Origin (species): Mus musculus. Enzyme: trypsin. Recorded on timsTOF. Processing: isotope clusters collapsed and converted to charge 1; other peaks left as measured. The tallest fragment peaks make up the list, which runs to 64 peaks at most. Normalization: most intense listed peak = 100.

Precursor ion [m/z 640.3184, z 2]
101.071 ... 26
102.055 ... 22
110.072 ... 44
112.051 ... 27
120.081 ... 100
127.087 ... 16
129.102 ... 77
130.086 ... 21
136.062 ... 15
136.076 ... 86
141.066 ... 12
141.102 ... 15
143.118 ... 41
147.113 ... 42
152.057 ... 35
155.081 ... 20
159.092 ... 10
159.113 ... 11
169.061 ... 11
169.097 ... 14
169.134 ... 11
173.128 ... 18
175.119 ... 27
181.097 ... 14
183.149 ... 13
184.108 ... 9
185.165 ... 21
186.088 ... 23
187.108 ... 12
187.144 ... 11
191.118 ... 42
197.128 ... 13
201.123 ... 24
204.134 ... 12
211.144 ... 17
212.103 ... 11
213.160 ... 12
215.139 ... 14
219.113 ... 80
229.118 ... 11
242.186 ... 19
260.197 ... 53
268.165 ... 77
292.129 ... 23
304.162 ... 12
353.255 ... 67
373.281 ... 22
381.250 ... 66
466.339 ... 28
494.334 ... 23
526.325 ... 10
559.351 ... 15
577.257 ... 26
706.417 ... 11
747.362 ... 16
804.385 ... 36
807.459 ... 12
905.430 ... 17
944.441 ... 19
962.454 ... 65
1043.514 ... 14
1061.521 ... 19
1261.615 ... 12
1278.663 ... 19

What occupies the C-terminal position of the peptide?
Arginine, R.

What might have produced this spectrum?
FAVGTGGLGSEER (confidence 0.99)

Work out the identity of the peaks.
102.055: Imm-E | 120.081: Imm-F | 175.119: y1 | 191.118: a2 | 219.113: b2 | 304.162: y2 | 577.257: y5 | 747.362: y7 | 804.385: y8 | 905.430: y9 | 944.441: y10-18 | 962.454: y10 | 1043.514: y11-18 | 1061.521: y11

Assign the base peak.
m/z: 120.081 | Ion: Imm-F | Description: the immonium ion of phenylalanine

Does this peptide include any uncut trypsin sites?
There are none.

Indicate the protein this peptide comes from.
Beta-1,3-galactosyltransferase 6 (B3galt6, Q91Z92), residues 90 to 102.